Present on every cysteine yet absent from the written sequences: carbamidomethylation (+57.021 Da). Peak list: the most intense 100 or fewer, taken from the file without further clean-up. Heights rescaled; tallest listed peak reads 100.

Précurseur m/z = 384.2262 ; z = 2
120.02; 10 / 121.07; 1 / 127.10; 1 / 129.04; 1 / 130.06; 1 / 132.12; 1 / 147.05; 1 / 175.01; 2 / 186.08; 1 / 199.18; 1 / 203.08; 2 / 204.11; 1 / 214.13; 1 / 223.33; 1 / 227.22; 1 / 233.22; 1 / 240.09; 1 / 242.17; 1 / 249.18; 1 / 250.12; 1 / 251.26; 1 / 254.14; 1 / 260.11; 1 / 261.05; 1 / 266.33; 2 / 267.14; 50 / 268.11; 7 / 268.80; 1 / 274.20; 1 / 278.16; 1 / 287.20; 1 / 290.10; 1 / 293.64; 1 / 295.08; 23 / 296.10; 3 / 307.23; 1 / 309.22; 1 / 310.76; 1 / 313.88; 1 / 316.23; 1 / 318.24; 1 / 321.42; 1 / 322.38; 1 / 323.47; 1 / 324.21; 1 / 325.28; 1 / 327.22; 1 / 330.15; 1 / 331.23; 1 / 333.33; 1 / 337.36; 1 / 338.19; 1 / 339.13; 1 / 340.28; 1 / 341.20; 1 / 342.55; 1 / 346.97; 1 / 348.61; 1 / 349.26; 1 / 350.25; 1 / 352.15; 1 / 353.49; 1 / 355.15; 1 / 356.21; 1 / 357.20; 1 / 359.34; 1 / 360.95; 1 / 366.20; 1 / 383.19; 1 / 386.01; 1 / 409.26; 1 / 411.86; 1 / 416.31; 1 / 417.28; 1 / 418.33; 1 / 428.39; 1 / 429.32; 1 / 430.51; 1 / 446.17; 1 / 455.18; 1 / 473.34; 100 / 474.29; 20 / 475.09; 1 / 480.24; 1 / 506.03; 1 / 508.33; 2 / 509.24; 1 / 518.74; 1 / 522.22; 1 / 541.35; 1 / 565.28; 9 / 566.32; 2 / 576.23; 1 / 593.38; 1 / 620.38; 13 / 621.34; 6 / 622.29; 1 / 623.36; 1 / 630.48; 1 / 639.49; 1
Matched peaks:
473.34 y5
620.38 y6 +F
295.08 b2 +FF
621.34 b6
267.14 a2
474.29 y5 iso1
622.29 b6 iso1
Match: FFGGVLK
How sure: very high
Other candidates: nothing close
PTMs: none | Formula: C39H58N8O8 | Precursor mass error: +0.1 ppm | Bonds covered: 3 of 6 | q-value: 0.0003 | Species: Trypanosoma cruzi | Precursor neutral mass: 766.438 Da | Order not shown by the fragments: G3-L6

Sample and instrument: The specimen is from Trypanosoma cruzi Dm28c. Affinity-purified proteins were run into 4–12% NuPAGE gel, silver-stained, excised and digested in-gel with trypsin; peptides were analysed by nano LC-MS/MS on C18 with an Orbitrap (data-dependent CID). Sample conditions: strain: Dm28c; genotype: wild type. The proteins underwent trypsin digestion. Measurements were performed with LTQ Orbitrap XL ETD as the instrument. Fragment m/z values are accurate only to about 0.5.